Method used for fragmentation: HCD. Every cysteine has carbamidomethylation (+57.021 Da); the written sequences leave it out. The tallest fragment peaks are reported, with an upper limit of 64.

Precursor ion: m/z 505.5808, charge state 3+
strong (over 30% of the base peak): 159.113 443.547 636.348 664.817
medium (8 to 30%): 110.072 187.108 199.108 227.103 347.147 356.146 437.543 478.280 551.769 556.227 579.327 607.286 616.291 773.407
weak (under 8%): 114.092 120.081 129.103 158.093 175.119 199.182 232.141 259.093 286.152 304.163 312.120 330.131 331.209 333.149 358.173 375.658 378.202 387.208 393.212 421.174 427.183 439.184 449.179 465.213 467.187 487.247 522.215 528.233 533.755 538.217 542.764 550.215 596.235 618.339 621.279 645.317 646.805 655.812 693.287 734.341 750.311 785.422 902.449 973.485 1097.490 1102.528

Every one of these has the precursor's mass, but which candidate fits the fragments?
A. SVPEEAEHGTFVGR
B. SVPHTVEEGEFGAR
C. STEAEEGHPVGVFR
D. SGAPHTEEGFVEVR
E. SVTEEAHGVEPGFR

A, which is SVPEEAEHGTFVGR.

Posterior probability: 0.99
Labelled peaks: 110.072 is H immonium; 120.081 is F immonium; 158.093 is y1-NH3; 159.113 is a2; 175.119 is y1; 187.108 is b2; 199.108 is PE-CO internal; 227.103 is PE internal; 232.141 is y2; 259.093 is EE internal; 312.120 is EEA-H2O internal; 330.131 is EEA internal; 331.209 is y3; 356.146 is PEE internal; 378.202 is y7-H2O++; 387.208 is y7++; 427.183 is PEEA internal; 443.547 is y12+++; 467.187 is EAEH internal; 478.280 is y4; 487.247 is y9++; 542.764 is y10-H2O++; 551.769 is y10++; 556.227 is PEEAE internal; 579.327 is y5; 607.286 is y11-H2O++; 616.291 is y11++; 618.339 is y6-H2O; 636.348 is y6; 655.812 is y12-H2O++; 664.817 is y12++; 693.287 is PEEAEH internal; 773.407 is y7; 902.449 is y8; 973.485 is y9; 1102.528 is y10